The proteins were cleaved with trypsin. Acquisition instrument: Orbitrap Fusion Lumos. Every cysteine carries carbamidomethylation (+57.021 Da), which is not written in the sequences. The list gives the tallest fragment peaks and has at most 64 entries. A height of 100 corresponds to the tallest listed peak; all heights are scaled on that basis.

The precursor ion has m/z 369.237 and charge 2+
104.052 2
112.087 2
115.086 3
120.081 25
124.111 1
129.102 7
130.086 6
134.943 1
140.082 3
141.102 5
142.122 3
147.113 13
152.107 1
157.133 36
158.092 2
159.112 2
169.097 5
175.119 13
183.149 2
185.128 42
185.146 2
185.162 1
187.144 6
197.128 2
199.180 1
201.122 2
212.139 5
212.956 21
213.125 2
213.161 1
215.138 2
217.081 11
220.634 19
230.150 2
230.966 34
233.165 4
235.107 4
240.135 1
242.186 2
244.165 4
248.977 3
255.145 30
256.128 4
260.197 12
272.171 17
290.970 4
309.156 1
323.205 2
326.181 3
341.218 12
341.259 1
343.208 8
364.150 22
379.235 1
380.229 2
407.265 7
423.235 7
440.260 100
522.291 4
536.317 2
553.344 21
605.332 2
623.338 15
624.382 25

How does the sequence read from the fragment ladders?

Precursor at m/z 369.237 and 2+, hence neutral mass 736.459 Da.

Reading from the C-terminal end, the y series starts at water plus a proton (19.018):
y1 175.119: +156.101 = R
y2 272.171: +97.052 = P
y3 343.208: +71.037 = A
y4 440.260: +97.052 = P
y5 553.344: +113.084 = L/I
y6 624.382: +71.038 = A
The whole peptide (MH+) lies 113.08 above the last y ion, matching L/I

It matches IALPAPR, which is 736.460 Da by calculation. Note that the steps do not separate L from I.

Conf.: 99%
What each peak is:
440.260 y4
185.128 b2
157.133 a2
255.145 y2-NH3
624.382 y6
553.344 y5
220.634 y4++
272.171 y2
175.119 y1
343.208 y3
423.235 y4-NH3
141.102 internal PA-CO
169.097 internal PA
326.181 y3-NH3
158.092 y1-NH3
112.087 Imm-R-NH3
536.317 y5-NH3
379.235 internal LPAP